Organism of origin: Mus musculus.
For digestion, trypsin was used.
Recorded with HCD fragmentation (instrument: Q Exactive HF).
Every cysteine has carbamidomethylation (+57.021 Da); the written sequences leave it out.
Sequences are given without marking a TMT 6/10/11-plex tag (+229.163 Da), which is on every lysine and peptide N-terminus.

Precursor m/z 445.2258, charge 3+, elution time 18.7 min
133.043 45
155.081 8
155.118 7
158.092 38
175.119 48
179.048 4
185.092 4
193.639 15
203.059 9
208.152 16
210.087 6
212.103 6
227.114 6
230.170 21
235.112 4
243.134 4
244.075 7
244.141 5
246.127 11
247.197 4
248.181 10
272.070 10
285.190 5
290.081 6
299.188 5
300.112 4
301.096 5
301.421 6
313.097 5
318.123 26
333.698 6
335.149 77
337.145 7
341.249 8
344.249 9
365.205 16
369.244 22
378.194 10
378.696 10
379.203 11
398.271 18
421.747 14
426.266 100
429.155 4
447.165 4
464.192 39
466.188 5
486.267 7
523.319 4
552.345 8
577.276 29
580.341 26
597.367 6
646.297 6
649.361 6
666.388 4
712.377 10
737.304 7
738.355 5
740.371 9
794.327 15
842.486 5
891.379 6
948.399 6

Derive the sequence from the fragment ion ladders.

Precursor neutral mass is 1332.656 Da (m/z 445.2258, charge state 3+).

y fragments, read from the C-terminus, starting with one water and one proton (19.018):
y1 175.119: +156.101 = R
y2 335.149: +160.030 = C(+57.02)
y3 464.192: +129.043 = E
y4 577.276: +113.084 = L/I
y5 737.304: +160.028 = C(+57.02)
y6 794.327: +57.023 = G
y7 891.379: +97.052 = P
y8 948.399: +57.020 = G
MH+ minus the last y ion: 385.26 = R with the terminal +229.16

Spectrum assigned to RGPGCLECR (calc. 1332.659 Da). Telling L from I takes more than these masses.

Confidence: 0.99
Ion assignments: 175.12 y(1)+ +R, 335.15 y(2)+ +C, 464.19 y(3)+ +E, 577.28 y(4)+ +L, 737.30 y(5)+ +C, 794.33 y(6)+ +G, 891.38 y(7)+ +P, 948.40 y(8)+ +G, 193.64 b(1)++ +R, 597.37 b(4)+ +GPG, 299.19 b(4)++, 379.20 b(5)++ +C, 158.09 y(1)-NH3+, 318.12 y(2)-NH3+, 447.17 y(3)-NH3+, 466.19 y(8)-NH3++, 426.27 b(2)-NH3+, 523.32 b(3)-NH3+, 580.34 b(4)-NH3+, 740.37 b(5)-NH3+, 155.08 int GP, 212.10 int GPG, 243.13 int LE, 272.07 int EC-H2O, 290.08 int EC, 133.04 imm C(cam), 230.17 tag ion